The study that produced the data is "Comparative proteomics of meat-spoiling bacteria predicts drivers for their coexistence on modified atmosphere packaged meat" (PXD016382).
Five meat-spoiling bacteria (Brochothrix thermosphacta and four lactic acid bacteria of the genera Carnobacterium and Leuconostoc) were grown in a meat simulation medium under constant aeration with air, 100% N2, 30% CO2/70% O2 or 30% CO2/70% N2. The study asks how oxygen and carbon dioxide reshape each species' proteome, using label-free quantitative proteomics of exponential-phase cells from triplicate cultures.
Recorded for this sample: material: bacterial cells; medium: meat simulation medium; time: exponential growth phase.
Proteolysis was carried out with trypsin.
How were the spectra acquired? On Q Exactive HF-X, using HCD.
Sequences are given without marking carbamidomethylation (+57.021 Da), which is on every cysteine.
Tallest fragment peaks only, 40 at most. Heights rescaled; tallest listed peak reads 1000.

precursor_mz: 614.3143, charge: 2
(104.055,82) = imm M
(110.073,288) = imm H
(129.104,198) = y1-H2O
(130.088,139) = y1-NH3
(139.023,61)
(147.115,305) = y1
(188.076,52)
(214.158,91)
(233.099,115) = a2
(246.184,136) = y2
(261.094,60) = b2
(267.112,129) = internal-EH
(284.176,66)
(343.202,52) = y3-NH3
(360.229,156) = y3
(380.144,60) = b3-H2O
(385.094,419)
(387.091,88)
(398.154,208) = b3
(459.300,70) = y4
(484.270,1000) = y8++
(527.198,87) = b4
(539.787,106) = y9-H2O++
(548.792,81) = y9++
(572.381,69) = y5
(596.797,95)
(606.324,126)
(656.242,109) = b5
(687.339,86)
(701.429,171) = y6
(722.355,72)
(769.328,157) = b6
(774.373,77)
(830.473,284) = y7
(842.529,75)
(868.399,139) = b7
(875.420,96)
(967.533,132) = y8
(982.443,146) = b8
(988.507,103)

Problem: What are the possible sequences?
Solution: MEHEELVNVK
Probability: 0.99

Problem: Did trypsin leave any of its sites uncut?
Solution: No missed sites.

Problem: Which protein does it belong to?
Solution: DUF1129 domain-containing protein (MX635_09080, A0AAW8R9U6, Carnobacterium divergens), residues 1 to 10.

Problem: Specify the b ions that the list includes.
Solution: b2, b3, b4, b5, b6, b7 and b8.